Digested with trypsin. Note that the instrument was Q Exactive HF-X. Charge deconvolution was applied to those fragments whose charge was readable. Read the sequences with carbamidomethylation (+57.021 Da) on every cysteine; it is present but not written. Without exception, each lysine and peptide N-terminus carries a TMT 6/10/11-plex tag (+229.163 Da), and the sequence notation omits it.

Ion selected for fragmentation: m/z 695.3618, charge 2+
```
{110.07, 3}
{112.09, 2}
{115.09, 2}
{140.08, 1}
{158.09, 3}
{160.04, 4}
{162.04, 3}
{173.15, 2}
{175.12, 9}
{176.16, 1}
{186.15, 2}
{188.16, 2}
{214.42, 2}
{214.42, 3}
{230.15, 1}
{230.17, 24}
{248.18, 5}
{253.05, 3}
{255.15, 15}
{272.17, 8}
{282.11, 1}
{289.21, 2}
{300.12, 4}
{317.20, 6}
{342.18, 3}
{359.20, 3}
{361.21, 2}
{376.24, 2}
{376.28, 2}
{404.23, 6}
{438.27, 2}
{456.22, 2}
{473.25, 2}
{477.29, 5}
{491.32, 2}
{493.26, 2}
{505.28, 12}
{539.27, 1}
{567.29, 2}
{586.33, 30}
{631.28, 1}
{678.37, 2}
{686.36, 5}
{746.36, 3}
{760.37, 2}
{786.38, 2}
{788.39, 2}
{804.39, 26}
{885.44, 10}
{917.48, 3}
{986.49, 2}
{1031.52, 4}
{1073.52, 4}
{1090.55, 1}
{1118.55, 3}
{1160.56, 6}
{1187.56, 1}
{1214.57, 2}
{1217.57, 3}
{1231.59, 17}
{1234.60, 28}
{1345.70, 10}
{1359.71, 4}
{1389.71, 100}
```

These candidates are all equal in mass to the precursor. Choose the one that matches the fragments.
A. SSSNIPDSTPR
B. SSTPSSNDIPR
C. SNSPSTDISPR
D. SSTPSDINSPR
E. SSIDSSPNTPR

SSTPSDINSPR (D). Matched b and y ions stand at 7 for A, 10 for B, 7 for C, 16 for D and 7 for E.

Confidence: 0.99
Fragment ions: y1 (175.12); y2 (272.17); y3 (359.20); y4 (473.25); y5 (586.33); y7 (788.39); y8 (885.44); y9 (986.49); y10 (1073.52); b1 (317.20); b2 (404.23); b3 (505.28); b6 (804.39); b7 (917.48); b8 (1031.52); b9 (1118.55); y1-NH3 (158.09); y2-NH3 (255.15); y3-NH3 (342.18); y4-NH3 (456.22); b6-H2O (786.38); a1 (289.21); a2 (376.24); a3 (477.29); a9 (1090.55); precursor-H2O^2 (686.36); precursor (1389.71); int PSD-H2O (282.11); int PSD (300.12); imm. R-NH3 (112.09); cleaved tag (230.17)